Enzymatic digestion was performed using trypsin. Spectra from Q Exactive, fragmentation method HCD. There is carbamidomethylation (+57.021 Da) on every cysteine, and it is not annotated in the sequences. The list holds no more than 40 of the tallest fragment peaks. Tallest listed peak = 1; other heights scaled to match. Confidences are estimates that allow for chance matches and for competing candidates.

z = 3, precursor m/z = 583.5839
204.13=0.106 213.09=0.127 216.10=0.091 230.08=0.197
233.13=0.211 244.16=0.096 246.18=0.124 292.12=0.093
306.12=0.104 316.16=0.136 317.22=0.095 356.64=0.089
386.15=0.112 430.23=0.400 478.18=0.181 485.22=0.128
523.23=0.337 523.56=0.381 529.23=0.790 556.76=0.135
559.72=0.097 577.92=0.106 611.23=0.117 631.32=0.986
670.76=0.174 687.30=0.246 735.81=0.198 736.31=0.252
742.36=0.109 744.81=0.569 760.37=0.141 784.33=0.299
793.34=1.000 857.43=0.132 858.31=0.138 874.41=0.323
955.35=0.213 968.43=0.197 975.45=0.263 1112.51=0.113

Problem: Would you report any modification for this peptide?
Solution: Negative.

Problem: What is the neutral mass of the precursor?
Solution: 1747.730 Da, which is the difference m/z − 1.00728 multiplied by 3.

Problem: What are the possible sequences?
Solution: YPDCTHTNEPGCAVK - 0.99

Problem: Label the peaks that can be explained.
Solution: int PD = 213.09, int TN = 216.10, a2+ = 233.13, y2+ = 246.18, y6++ = 316.16, y3+ = 317.22, int PGCA = 386.15, int PGCAV = 485.22, y14+++ = 529.23, y10++ = 556.76, b9++ = 559.72, y6+ = 631.32, y12++ = 687.30, y13-H2O++ = 735.81, y13-H2O++ isotope = 736.31, y7-H2O+ = 742.36, y13++ = 744.81, y7+ = 760.37, y14-H2O++ = 784.33, y14++ = 793.34, y8+ = 874.41, y9+ = 975.45, y10+ = 1112.51